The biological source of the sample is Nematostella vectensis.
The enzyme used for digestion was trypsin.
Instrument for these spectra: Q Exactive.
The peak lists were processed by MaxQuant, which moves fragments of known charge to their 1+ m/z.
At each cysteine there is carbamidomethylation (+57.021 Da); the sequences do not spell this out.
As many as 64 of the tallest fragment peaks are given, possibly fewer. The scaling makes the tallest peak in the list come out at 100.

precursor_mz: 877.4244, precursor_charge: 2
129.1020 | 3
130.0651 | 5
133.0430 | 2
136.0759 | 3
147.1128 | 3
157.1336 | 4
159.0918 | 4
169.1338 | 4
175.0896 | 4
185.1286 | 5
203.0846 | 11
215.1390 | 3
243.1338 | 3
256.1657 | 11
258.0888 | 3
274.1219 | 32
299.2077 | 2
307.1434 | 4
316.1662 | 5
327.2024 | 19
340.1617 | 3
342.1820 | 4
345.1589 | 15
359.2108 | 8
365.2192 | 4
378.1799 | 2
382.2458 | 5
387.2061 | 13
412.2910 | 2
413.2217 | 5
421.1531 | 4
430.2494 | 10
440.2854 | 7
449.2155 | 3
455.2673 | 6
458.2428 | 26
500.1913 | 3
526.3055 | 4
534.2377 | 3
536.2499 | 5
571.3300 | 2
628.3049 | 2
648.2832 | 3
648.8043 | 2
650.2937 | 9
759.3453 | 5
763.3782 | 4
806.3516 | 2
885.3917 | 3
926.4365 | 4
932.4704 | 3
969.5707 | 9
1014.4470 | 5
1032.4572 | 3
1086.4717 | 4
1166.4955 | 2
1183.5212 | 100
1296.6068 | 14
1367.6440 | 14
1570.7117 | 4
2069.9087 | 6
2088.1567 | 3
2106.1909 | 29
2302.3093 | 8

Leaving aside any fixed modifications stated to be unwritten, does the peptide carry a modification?
The answer is no.

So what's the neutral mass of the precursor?
1752.834 Da; that is (m/z − 1.00728) times 2.

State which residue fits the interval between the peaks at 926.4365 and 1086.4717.
A difference of 160.0352 is observed; it matches cysteine (C) with carbamidomethylation, residue mass 160.0306.

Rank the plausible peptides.
MAAIALPCYLNSAACK
Probability: 0.99

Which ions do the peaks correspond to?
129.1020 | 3 y1-18
130.0651 | 5 ?
133.0430 | 2 imm C(cam)
136.0759 | 3 imm Y
147.1128 | 3 y1
157.1336 | 4 int. AI-28
159.0918 | 4 ?
169.1338 | 4 ?
175.0896 | 4 a2
185.1286 | 5 int. AI
203.0846 | 11 b2
215.1390 | 3 ?
243.1338 | 3 ?
256.1657 | 11 int. AAI
258.0888 | 3 int. PC
274.1219 | 32 b3
299.2077 | 2 ?
307.1434 | 4 y2
316.1662 | 5 ?
327.2024 | 19 int. AAIA
340.1617 | 3 ?
342.1820 | 4 ?
345.1589 | 15 ?
359.2108 | 8 a4
365.2192 | 4 ?
378.1799 | 2 y3
382.2458 | 5 ?
387.2061 | 13 b4
412.2910 | 2 ?
413.2217 | 5 ?
421.1531 | 4 int. PCY
430.2494 | 10 a5
440.2854 | 7 ?
449.2155 | 3 y4
455.2673 | 6 ?
458.2428 | 26 b5
500.1913 | 3 ?
526.3055 | 4 ?
534.2377 | 3 int. LPCY
536.2499 | 5 y5
571.3300 | 2 b6
628.3049 | 2 ?
648.2832 | 3 int. PCYLN
648.8043 | 2 y11^2
650.2937 | 9 y6
759.3453 | 5 ?
763.3782 | 4 y7
806.3516 | 2 ?
885.3917 | 3 ?
926.4365 | 4 y8
932.4704 | 3 ?
969.5707 | 9 ?
1014.4470 | 5 ?
1032.4572 | 3 ?
1086.4717 | 4 y9
1166.4955 | 2 y10-17
1183.5212 | 100 y10
1296.6068 | 14 y11
1367.6440 | 14 y12
1570.7117 | 4 ?
2069.9087 | 6 ?
2088.1567 | 3 ?
2106.1909 | 29 ?
2302.3093 | 8 ?

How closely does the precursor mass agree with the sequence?
The calculated m/z comes out at 877.4253, for an error of -1.1 ppm.

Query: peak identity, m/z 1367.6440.
m/z 1367.6440 is due to y12, that is, the last 12 residues (ALPCYLNSAACK), charge 1+.

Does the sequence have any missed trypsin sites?
No, none.